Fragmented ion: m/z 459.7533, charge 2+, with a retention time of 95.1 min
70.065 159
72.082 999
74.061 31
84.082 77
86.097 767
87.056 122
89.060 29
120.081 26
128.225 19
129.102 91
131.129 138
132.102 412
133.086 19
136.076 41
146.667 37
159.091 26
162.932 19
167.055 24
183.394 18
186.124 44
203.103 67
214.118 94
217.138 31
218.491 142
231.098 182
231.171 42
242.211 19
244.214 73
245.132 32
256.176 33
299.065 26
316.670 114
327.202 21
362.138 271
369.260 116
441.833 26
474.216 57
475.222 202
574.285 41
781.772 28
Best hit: TEMLVNVL
Confidence in the match: high, 99%
Calculated mass: 917.4892 Da
Explained intensity: 71%
Backbone bonds with an ion: 6 of 7
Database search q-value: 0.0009
Residues the ladder does not order: T1-E2
Assigned peaks: y1+ = 132.10, y2+ = 231.17, b2+ = 231.10, b3+ = 362.14, b4+ = 475.22, b5+ = 574.29, y3-H2O+ = 327.20, a1+ = 74.06, a2+ = 203.10, int VN-CO = 186.12, int VN = 214.12, int ML-CO = 217.14, int ML = 245.13, V immonium = 72.08, L/I immonium = 86.10, N immonium = 87.06

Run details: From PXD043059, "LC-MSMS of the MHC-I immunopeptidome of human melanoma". Sample species: Homo sapiens. Experimental condition: extract: MHC class I immunoprecipitated peptides. A protease was not used on the sample before the peptides were measured. Mass spectrometer used: orbitrap.